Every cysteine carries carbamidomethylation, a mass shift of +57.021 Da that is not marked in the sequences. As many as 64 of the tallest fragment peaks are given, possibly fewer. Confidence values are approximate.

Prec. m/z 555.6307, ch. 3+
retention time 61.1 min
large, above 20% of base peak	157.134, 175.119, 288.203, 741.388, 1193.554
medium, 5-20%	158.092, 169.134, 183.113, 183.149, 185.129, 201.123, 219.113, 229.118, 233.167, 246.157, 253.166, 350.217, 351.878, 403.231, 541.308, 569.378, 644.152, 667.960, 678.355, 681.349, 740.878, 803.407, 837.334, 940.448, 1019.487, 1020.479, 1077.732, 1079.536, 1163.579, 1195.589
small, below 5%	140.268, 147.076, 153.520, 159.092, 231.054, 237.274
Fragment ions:
175.12 y1 +R
288.20 y2 +L
403.23 y3 +D
678.36 y5 +FQ
940.45 y7 +FD
740.88 y12(2+)
185.13 b2 +AI
158.09 y1-NH3
1079.54 y8-NH3
157.13 a2
183.11 IS-H2O internal
201.12 IS internal
229.12 DL internal
Possible peptides:
- AISSPIRFDFQDLR (probable)
Modifications: none; Elemental formula: C75H117N21O22; Calculated monoisotopic mass: 1663.8682 Da; Precursor error: +1.2 ppm; Explained intensity: 56%; Protein match: Eukaryotic translation initiation factor 3 subunit M (MMYC01_205045, A0A175W2W9); Specificity: one end was not made by the enzyme

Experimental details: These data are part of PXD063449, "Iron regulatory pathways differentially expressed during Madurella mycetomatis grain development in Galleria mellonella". The biological material was derived from Madurella mycetomatis. The proteins were cleaved with trypsin. The fragmentation method was HCD, and the measurements were made on Q Exactive.